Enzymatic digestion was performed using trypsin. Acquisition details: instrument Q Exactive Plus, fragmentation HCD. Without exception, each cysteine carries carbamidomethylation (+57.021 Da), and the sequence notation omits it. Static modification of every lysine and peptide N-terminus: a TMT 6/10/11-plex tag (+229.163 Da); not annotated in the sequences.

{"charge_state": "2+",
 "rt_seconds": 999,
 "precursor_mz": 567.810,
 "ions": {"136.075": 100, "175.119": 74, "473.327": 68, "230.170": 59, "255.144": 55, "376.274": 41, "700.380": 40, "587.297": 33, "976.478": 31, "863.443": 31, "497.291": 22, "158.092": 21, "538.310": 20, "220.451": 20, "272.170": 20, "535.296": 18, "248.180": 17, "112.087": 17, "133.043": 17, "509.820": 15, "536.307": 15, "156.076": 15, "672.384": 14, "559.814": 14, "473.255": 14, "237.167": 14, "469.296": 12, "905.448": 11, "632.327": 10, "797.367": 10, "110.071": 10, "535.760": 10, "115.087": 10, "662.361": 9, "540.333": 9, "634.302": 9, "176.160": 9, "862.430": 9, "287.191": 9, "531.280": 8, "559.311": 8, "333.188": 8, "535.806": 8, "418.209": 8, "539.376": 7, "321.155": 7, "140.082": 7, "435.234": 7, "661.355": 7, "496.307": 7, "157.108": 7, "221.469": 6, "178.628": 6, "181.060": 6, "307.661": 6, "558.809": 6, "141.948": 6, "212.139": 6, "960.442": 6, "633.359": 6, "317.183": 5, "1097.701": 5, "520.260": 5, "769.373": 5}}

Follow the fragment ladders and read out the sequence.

Converting the precursor at m/z 567.810 (2+) to neutral mass gives 1133.605 Da.

y fragments, read from the C-terminus, starting with one water and one proton (19.018):
y1 175.119: +156.101 = R
y2 272.170: +97.051 = P
y3 435.234: +163.064 = Y
y5 662.361: +227.127 = maybe A + R, or L/I + N, or Q + V; order not shown
Delta mass, final y ion to intact peptide (MH+): 472.25 = maybe D + Q, or E + N, or G + W, after taking off the terminal +229.16; order not shown

With a proton (1.007) as the starting point, the b ladder from the N-terminus reads:
b1 287.191: +286.184 = G with the terminal +229.16
b 473.255: +186.064 = maybe W, or A + D, or E + G; order not shown
b 587.297: +114.042 = N
b 700.380: +113.083 = L/I
b 863.443: +163.063 = Y
Subtract the last b ion from the whole peptide (MH+, less water): 253.16 = maybe P + R; order not shown

So far the sequence reads G[186.064]NLYPR, with masses in place of the unread parts. Read L as L or I.

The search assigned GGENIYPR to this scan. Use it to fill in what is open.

186.064 Da is GE, whose residues add up to 186.064.
Calculated mass 1133.603 Da; observed 1133.605 Da.

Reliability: 0.99
Ions assigned:
- 112.09: Imm-R-NH3
- 136.08: Imm-Y
- 157.11: y1-H2O
- 158.09: y1-NH3
- 175.12: y1
- 230.17: intact tag
- 255.14: y2-NH3
- 272.17: y2
- 287.19: b1
- 418.21: y3-NH3
- 435.23: y3
- 473.26: b3
- 587.30: b4
- 662.36: y5
- 672.38: a5
- 700.38: b5
- 863.44: b6